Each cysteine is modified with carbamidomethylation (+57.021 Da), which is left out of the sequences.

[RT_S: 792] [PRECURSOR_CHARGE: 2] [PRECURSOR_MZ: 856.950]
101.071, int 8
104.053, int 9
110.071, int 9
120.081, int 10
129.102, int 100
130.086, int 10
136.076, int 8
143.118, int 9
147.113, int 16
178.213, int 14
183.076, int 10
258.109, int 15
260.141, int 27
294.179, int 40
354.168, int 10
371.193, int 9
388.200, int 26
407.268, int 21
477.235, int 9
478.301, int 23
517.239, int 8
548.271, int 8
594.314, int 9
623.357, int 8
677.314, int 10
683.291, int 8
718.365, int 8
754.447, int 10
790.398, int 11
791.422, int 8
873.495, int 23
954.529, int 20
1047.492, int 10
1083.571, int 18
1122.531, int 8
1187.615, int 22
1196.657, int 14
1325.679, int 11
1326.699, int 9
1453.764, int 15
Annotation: y1 at 147.113, y2 at 294.179, y3 at 407.268, y4 at 478.301, y6 at 754.447, y8 at 954.529, y9 at 1083.571, y10 at 1196.657, y11 at 1325.679, y12 at 1453.764, y13^2+ at 791.422, b2 at 260.141, b3 at 388.200, b4 at 517.239, b9 at 1122.531, y1-18 at 129.102, y1-17 at 130.086, y12-18^2+ at 718.365, QE internal at 258.109, QEL internal at 371.193, AEYL internal at 477.235, Imm-Q at 101.071, Imm-M at 104.053, Imm-F at 120.081, Imm-Y at 136.076
Assignment: MKQELEAEYLAIFK - confident, 99%
Formula: C79H125N17O23S
Matched intensity: 73%
Backbone bonds with an ion: 12 of 13
Observed mass: 1711.885 Da

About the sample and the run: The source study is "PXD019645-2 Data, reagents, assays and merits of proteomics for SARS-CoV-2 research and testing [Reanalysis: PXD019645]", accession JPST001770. Protease: trypsin. Spectra from Orbitrap Fusion Lumos.